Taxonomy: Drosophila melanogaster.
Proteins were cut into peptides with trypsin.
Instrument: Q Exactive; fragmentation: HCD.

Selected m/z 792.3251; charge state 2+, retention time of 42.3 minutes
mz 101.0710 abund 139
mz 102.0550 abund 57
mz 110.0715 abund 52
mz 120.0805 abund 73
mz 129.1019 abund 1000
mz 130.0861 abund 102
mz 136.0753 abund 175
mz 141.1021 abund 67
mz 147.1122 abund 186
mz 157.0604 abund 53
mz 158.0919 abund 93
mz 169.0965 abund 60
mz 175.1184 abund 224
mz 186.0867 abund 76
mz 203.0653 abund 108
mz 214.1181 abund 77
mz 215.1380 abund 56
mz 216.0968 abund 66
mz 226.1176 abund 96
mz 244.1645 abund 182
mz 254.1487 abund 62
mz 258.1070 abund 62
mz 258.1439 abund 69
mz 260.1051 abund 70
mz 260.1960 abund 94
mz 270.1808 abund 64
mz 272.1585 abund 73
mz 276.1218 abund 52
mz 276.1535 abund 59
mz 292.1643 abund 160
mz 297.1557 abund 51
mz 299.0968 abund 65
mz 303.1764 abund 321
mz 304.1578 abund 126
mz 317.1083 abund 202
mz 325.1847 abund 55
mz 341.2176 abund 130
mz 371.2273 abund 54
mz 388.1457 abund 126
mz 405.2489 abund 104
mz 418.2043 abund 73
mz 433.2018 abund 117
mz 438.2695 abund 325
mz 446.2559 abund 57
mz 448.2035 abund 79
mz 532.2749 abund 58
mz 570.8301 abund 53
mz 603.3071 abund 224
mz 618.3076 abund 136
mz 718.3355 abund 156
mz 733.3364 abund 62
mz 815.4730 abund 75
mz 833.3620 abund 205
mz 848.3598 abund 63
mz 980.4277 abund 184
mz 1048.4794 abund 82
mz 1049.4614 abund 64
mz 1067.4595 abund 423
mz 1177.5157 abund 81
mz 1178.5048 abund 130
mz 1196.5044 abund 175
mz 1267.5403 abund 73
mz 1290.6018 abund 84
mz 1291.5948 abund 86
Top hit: SDNAESFDDAVEER
Match confidence: very strong
Theoretical neutral mass: 1582.6383 Da; Error: -1.7 ppm; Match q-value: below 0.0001; Neutral mass: 1582.636 Da; Order taken from the database: S1-D2
Peak labels:
mz 101.0710 abund 139 = ?
mz 102.0550 abund 57 = immonium E
mz 110.0715 abund 52 = ?
mz 120.0805 abund 73 = immonium F
mz 129.1019 abund 1000 = ?
mz 130.0861 abund 102 = ?
mz 136.0753 abund 175 = ?
mz 141.1021 abund 67 = ?
mz 147.1122 abund 186 = ?
mz 157.0604 abund 53 = ?
mz 158.0919 abund 93 = y1-NH3
mz 169.0965 abund 60 = ?
mz 175.1184 abund 224 = y1
mz 186.0867 abund 76 = ?
mz 203.0653 abund 108 = b2
mz 214.1181 abund 77 = ?
mz 215.1380 abund 56 = ?
mz 216.0968 abund 66 = ?
mz 226.1176 abund 96 = ?
mz 244.1645 abund 182 = ?
mz 254.1487 abund 62 = ?
mz 258.1070 abund 62 = ?
mz 258.1439 abund 69 = ?
mz 260.1051 abund 70 = ?
mz 260.1960 abund 94 = ?
mz 270.1808 abund 64 = ?
mz 272.1585 abund 73 = ?
mz 276.1218 abund 52 = ?
mz 276.1535 abund 59 = ?
mz 292.1643 abund 160 = ?
mz 297.1557 abund 51 = ?
mz 299.0968 abund 65 = b3-H2O
mz 303.1764 abund 321 = ?
mz 304.1578 abund 126 = y2
mz 317.1083 abund 202 = b3
mz 325.1847 abund 55 = ?
mz 341.2176 abund 130 = ?
mz 371.2273 abund 54 = ?
mz 388.1457 abund 126 = b4
mz 405.2489 abund 104 = ?
mz 418.2043 abund 73 = ?
mz 433.2018 abund 117 = y3
mz 438.2695 abund 325 = ?
mz 446.2559 abund 57 = ?
mz 448.2035 abund 79 = ?
mz 532.2749 abund 58 = y4
mz 570.8301 abund 53 = ?
mz 603.3071 abund 224 = y5
mz 618.3076 abund 136 = ?
mz 718.3355 abund 156 = y6
mz 733.3364 abund 62 = ?
mz 815.4730 abund 75 = ?
mz 833.3620 abund 205 = y7
mz 848.3598 abund 63 = ?
mz 980.4277 abund 184 = y8
mz 1048.4794 abund 82 = ?
mz 1049.4614 abund 64 = ?
mz 1067.4595 abund 423 = y9
mz 1177.5157 abund 81 = ?
mz 1178.5048 abund 130 = ?
mz 1196.5044 abund 175 = y10
mz 1267.5403 abund 73 = y11
mz 1290.6018 abund 84 = ?
mz 1291.5948 abund 86 = ?